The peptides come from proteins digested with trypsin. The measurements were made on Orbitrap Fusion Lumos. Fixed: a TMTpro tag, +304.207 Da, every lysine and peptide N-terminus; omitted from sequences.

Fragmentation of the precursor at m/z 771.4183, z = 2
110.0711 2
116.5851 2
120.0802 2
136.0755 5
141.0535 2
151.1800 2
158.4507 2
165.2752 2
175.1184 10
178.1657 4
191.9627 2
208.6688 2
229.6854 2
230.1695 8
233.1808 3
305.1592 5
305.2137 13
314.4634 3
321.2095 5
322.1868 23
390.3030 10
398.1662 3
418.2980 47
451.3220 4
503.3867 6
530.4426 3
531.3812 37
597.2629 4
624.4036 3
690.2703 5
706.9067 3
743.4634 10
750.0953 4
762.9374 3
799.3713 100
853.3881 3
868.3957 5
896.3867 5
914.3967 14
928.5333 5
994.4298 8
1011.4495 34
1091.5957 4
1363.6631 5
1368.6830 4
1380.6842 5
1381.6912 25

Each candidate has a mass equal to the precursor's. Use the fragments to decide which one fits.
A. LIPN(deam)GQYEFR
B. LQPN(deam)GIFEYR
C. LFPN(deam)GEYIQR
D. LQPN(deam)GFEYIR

Final answer: A, LIPN(deam)GQYEFR.

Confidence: firm
Matched peaks: 120.0802 is immonium F, 136.0755 is immonium Y, 175.1184 is y1, 305.1592 is y2-NH3, 305.2137 is cleaved tag, 322.1868 is y2, 390.3030 is a1, 398.1662 is int(PN(deam)GQ), 418.2980 is b1, 503.3867 is a2, 531.3812 is b2, 597.2629 is y4-NH3, 690.2703 is int(PN(deam)GQYE), 743.4634 is b4, 799.3713 is y6, 896.3867 is y7-H2O, 914.3967 is y7, 928.5333 is b6, 994.4298 is y8-NH3, 1011.4495 is y8, 1091.5957 is b7